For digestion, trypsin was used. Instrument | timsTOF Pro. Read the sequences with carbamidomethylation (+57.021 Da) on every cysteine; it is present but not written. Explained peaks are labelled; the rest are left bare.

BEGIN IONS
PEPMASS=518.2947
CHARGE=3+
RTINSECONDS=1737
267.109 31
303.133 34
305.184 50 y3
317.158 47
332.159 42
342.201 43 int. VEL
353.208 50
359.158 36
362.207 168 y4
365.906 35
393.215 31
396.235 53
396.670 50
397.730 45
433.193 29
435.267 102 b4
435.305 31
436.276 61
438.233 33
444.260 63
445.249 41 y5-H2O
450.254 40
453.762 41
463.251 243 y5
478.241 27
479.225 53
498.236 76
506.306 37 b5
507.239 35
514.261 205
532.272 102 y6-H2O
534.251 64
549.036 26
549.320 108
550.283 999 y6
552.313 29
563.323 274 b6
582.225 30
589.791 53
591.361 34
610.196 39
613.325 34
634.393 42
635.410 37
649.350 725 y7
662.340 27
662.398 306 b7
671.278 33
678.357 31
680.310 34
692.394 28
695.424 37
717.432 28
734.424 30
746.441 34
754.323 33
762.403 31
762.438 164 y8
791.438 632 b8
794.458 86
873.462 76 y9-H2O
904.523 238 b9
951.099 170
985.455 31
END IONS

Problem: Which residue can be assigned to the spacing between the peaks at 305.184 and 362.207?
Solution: Gap 57.023: glycine (G), residue mass 57.021.

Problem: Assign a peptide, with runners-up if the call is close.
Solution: {"ILHAAGVELVSTGGTK": "99%"}